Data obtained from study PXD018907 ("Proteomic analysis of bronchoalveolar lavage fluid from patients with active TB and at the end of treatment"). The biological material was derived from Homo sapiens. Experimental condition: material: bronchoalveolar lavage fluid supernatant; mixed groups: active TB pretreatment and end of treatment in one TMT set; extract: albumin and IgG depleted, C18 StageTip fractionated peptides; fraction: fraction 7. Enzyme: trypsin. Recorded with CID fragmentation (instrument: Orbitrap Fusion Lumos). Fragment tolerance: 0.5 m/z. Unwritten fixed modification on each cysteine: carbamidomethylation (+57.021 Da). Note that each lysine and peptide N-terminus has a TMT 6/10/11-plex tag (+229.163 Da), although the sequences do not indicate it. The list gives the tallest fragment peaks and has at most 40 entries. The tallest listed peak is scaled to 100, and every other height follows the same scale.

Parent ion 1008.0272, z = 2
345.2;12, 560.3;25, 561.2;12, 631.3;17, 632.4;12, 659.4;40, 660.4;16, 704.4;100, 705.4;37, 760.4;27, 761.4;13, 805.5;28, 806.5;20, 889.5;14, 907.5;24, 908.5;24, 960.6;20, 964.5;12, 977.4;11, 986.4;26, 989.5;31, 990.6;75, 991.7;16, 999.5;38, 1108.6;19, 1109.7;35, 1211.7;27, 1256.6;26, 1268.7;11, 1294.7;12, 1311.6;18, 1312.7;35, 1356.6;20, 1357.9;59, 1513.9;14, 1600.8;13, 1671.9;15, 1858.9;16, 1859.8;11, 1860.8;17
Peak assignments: 704.4 -> y5; 805.5 -> y6; 1108.6 -> y8; 1356.6 -> y10; 345.2 -> b1; 560.3 -> b4; 659.4 -> b5; 760.4 -> b6; 907.5 -> b7; 1311.6 -> b10; 989.5 -> y7-H2O; 889.5 -> b7-H2O; 631.3 -> a5; 990.6 -> b8-H2O or y7-NH3; 561.2 -> b4 M+1; 660.4 -> b5 M+1; 705.4 -> y5 M+1; 761.4 -> b6 M+1
Call: DASGVTFTW[Oxidation]TPSSGK
Match probability: 0.75
Could also be: nothing close